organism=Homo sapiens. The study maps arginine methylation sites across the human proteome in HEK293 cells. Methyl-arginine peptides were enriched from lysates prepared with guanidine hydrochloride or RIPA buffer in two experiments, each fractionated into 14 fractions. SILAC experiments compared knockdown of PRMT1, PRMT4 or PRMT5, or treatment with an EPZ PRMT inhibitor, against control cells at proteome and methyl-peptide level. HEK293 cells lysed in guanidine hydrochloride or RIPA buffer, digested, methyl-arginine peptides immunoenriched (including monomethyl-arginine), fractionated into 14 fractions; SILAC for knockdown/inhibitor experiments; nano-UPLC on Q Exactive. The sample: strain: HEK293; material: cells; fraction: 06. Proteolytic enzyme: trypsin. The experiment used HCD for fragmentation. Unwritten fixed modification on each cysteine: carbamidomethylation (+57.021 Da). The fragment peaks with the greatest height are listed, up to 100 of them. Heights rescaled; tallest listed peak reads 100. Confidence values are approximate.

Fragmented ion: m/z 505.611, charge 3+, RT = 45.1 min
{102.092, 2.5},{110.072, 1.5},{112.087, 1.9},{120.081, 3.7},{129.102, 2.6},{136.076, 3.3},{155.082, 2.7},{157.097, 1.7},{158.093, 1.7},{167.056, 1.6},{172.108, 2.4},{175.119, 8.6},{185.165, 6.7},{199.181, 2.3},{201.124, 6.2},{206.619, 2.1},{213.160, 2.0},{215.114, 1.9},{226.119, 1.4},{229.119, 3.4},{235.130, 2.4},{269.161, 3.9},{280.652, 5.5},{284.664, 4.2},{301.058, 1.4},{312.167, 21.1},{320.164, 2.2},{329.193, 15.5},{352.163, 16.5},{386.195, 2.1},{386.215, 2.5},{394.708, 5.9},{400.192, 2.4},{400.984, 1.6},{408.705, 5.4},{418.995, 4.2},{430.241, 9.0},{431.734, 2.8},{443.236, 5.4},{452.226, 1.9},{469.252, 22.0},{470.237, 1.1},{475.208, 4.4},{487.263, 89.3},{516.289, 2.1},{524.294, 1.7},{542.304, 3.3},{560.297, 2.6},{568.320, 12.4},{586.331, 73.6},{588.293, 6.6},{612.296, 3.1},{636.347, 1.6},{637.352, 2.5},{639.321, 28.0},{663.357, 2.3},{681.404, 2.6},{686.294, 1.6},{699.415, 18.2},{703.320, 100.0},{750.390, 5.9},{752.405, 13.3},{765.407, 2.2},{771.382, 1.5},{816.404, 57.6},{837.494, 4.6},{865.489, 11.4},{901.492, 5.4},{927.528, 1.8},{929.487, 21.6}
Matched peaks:
175.119 y1
329.193 y3
430.241 y4
487.263 y5
586.331 y6
699.415 y7
927.528 y9
475.208 b4
588.293 b5
703.320 b6
352.163 b6^2
816.404 b7
408.705 b7^2
929.487 b8
158.093 y1-NH3
215.114 y2-NH3
312.167 y3-NH3
206.619 y4-H2O^2
469.252 y5-H2O
470.237 y5-NH3
235.130 y5-H2O^2
568.320 y6-H2O
284.664 y6-H2O^2
681.404 y7-H2O
524.294 b5-CH4SO
639.321 b6-CH4SO
686.294 b6-NH3
752.405 b7-CH4SO
400.192 b7-NH3^2
865.489 b8-CH4SO
560.297 a5
901.492 a8
129.102 int. VG-CO
155.082 int. PG
157.097 int. VG
185.165 int. LV-CO
201.124 int. ID-CO
213.160 int. LV
229.119 int. ID
112.087 immonium R-NH3
Proposed sequence: M[Oxidation]RNGIDILVGTPGR
Chance of being right: 99%
Modified residues: oxidation on M1
Formula: C63H111N21O20S
Calculated monoisotopic mass: 1513.8035 Da
Bonds covered: 9 of 13
Observed mass: 1513.811 Da